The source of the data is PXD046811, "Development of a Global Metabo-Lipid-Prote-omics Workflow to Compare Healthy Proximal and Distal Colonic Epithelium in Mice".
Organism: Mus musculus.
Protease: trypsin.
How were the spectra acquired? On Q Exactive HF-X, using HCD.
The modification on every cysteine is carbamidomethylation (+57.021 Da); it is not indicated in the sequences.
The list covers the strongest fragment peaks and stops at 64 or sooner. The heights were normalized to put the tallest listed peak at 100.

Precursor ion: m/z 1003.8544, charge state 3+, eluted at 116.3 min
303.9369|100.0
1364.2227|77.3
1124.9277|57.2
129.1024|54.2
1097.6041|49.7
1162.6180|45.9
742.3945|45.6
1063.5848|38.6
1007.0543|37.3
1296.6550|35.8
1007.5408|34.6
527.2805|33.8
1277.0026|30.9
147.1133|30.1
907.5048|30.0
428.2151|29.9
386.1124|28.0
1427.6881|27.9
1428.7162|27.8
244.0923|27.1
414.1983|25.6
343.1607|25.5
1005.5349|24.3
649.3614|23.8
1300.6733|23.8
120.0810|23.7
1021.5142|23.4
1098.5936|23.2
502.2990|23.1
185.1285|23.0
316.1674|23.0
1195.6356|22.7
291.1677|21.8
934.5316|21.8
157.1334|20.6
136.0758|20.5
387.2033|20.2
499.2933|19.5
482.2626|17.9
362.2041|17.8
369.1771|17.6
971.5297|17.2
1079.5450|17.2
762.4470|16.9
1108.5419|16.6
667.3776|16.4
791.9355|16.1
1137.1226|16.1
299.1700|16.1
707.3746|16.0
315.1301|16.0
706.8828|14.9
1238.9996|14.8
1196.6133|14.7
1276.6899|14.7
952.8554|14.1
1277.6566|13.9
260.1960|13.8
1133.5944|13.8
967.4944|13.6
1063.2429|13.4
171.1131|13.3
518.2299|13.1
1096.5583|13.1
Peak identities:
m/z 129.1024: y1-18
m/z 1097.6041: b10
m/z 742.3945: b14^2
m/z 1296.6550: y10
m/z 147.1133: y1
m/z 1427.6881: y11
m/z 1005.5349: y8
m/z 649.3614: y5
m/z 120.0810: F immonium
m/z 502.2990: y4
m/z 316.1674: int. PFA
m/z 934.5316: b9
m/z 136.0758: Y immonium
m/z 387.2033: int. PFAA
m/z 1079.5450: y18-17^2
m/z 762.4470: y6
m/z 667.3776: b6
m/z 791.9355: b15^2
m/z 706.8828: b13^2
m/z 1133.5944: y9
Call: KPEAQLPAVYPFAAVMYQNELFNLQK [98%]
Modified residues: none | Mass error: -1.9 ppm | Intensity explained: 31% | Protein's organism: Mus musculus | Observed mass: 3008.541 Da | Residues whose order the peaks leave open: K1-L6, P7-V9, P11-A13, N19-E20, N23-Q25